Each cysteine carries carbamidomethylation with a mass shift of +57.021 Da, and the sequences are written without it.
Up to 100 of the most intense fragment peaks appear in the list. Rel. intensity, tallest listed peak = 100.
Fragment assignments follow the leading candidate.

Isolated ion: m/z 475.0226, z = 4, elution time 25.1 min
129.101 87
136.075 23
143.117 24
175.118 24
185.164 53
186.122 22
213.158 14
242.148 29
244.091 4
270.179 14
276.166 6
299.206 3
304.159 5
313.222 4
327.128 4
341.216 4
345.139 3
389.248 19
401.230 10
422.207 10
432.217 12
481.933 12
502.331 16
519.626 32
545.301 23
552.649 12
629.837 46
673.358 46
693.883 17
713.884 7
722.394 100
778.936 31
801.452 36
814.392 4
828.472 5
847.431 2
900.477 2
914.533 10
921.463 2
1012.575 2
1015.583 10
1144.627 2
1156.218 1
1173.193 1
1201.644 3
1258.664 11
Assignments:
175.12  y1
304.16  y2
432.22  y3
545.30  y4
673.36  y5
801.45  y6
401.23  y6++
914.53  y7
1015.58  y8
1144.63  y9
1201.64  y10
1258.66  y11
629.84  y11++
693.88  y12++
722.39  y13++
481.93  y13+++
778.94  y14++
519.63  y14+++
828.47  y15++
552.65  y15+++
242.15  b3
341.22  b4
713.88  y13-NH3++
313.22  a4
185.16  int. LV-CO
186.12  int. GK
213.16  int. LV
244.09  int. GGE
270.18  int. GLV
299.21  int. IGK
345.14  int. GGET
Top hit: AGLVIGKGGETIKQLQER
Probability correct: 99%
Molecular formula: C82H145N25O26; Calculated monoisotopic mass: 1896.0793 Da; Precursor mass error: -9.5 ppm; Share of listed intensity explained: 75%; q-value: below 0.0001; Neutral mass: 1896.061 Da; Order not fixed by the main ion series: A1-L3

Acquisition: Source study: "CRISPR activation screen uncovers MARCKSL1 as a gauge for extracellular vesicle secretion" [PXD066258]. The specimen is from Homo sapiens. Protein digestion was performed with trypsin. Frag. method: HCD.